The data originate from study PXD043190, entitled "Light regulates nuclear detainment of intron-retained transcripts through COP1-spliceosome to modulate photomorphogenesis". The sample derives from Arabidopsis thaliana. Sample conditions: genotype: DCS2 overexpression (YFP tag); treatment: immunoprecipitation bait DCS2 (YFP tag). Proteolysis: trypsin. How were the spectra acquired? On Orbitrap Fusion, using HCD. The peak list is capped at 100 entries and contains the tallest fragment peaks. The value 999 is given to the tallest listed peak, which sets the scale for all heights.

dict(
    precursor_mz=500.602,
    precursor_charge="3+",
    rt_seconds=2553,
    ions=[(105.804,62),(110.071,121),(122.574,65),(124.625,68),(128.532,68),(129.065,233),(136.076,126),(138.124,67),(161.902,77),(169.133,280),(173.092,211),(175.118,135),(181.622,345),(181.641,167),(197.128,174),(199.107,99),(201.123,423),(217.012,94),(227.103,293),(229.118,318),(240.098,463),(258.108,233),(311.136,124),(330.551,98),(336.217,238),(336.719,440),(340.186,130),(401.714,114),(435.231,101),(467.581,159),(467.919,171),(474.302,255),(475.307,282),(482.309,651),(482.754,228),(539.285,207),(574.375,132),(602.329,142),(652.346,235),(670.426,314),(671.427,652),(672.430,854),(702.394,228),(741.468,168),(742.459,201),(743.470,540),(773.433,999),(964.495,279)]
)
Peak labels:
175.118  y1 +R
602.329  y5
964.495  y8 +PQH
482.754  y8++
539.285  y9++ +L
652.346  y11++ +PE
435.231  y11+++
467.581  y12+++ +P
197.128  b2 +VP
169.133  a2
110.071  immonium H
467.919  y12+++ isotope
First choice: VPPELPQHDAIQR
Confidence in the match: 90%
PTMs: none; Molecular formula: C66H106N20O20; Monoisotopic mass: 1498.7892 Da; Backbone bonds with an ion: 6 of 12; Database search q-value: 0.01; Precursor neutral mass: 1498.784 Da; Order not fixed by the main ion series: P3-E4, P6-H8, D9-Q12